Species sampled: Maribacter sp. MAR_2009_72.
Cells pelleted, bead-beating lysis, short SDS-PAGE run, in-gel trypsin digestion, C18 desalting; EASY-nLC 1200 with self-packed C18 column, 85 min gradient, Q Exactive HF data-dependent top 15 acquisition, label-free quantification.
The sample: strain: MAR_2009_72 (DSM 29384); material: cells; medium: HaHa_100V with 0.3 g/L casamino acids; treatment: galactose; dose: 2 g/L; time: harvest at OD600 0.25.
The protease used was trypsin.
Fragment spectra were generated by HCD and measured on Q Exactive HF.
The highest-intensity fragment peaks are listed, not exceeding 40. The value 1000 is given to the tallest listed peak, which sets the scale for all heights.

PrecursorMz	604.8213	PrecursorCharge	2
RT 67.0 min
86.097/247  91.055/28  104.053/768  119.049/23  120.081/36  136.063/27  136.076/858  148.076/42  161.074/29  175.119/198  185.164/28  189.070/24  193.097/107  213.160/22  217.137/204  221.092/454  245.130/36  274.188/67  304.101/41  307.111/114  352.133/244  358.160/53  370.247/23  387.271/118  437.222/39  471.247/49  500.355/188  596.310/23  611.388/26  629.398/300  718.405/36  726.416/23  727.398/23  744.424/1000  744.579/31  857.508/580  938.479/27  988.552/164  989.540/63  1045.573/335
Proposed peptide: YGMIDEILVR, firm
Precursor error: +0.8 ppm | Explained intensity: 92% | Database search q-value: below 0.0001 | Neutral mass: 1207.628 Da | Order not fixed by the main ion series: none
Identified fragments: 744.424 is y6 | 136.076 is Y immonium | 104.053 is M immonium | 857.508 is y7 | 221.092 is b2 | 1045.573 is y9 | 629.398 is y5 | 86.097 is L/I immonium | 352.133 is b3 | 217.137 is int. MI-CO | 175.119 is y1 | 500.355 is y4 | 988.552 is y8 | 387.271 is y3 | 193.097 is a2 | 274.188 is y2 | 358.160 is int. IDE | 471.247 is int. IDEI | 245.130 is int. MI | 161.074 is int. GM-CO | 185.164 is int. LV-CO | 611.388 is y5-H2O | 189.070 is int. GM | 596.310 is prec-NH3++ | 727.398 is y6-NH3 | 726.416 is y6-H2O | 370.247 is y3-NH3 | 213.160 is int. LV